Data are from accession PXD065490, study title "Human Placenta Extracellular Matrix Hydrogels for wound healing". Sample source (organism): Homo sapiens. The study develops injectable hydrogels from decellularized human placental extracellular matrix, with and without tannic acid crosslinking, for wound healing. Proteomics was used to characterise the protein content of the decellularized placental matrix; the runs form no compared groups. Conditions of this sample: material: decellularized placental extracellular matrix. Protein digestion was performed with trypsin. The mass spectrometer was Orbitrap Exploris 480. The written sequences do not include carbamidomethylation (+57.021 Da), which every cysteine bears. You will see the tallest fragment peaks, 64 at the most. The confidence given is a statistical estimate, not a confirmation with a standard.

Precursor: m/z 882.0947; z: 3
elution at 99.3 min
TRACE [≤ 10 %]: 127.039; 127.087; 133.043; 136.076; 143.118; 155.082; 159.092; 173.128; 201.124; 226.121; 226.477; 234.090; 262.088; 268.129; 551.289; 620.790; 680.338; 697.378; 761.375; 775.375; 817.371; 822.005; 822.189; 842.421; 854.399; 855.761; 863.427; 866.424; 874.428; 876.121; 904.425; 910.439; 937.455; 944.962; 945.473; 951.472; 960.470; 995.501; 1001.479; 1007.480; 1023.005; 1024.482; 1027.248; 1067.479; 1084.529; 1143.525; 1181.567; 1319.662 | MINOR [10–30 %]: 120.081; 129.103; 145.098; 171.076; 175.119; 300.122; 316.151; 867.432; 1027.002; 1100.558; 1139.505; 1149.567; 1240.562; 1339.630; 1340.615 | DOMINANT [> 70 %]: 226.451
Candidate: SLDIFTVGGSGDGVVTN[Deamidated]SAWETFQR (prob. 0.90)
PTMs: deamidation on N17
Formula: C116H174N30O41
Calculated mass: 2643.2453 Da
Precursor mass error: +6.4 ppm
Intensity explained: 25%
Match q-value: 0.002
Protein's organism: Homo sapiens
Stretches of unproven order: S1-L2, I4-V14, T22-Q24
Ion assignments: 120.081 (imm F); 159.092 (imm W); 173.128 (a2+); 175.119 (y1+); 201.124 (b2+); 316.151 (b3+); 551.289 (y4+); 620.790 (y10++); 680.338 (y5+); 866.424 (y6+); 937.455 (y7+); 1024.482 (y8+); 1139.505 (y9+); 1240.562 (y10+); 1339.630 (y11+)